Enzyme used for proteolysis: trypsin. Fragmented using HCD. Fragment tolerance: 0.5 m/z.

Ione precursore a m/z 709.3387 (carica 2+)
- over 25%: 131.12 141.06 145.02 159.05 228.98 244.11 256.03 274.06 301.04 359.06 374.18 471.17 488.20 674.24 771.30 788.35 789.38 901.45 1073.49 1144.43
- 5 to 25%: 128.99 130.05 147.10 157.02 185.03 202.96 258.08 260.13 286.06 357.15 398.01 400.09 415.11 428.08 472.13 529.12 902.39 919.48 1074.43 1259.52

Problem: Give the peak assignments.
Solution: [(128.99, "y1-H2O"), (131.12, "a2"), (141.06, "b2-H2O"), (147.10, "y1"), (256.03, "b3-H2O"), (260.13, "y2"), (274.06, "b3"), (357.15, "y3-NH3"), (374.18, "y3"), (471.17, "y4-NH3"), (488.20, "y4"), (674.24, "y5"), (771.30, "y6-NH3"), (788.35, "y6"), (789.38, "y6 isotope"), (901.45, "y7"), (902.39, "y7 isotope"), (1073.49, "y8"), (1074.43, "y8 isotope"), (1144.43, "y9"), (1259.52, "y10")]

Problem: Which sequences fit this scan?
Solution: ASDAD(+57.02)LNWNNLK
Confidence in the match: fairly confident, 90%
Also possible: none close

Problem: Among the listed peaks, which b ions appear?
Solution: b3.

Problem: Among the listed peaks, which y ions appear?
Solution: y1, y2, y3, y4, y5, y6, y7, y8, y9 and y10.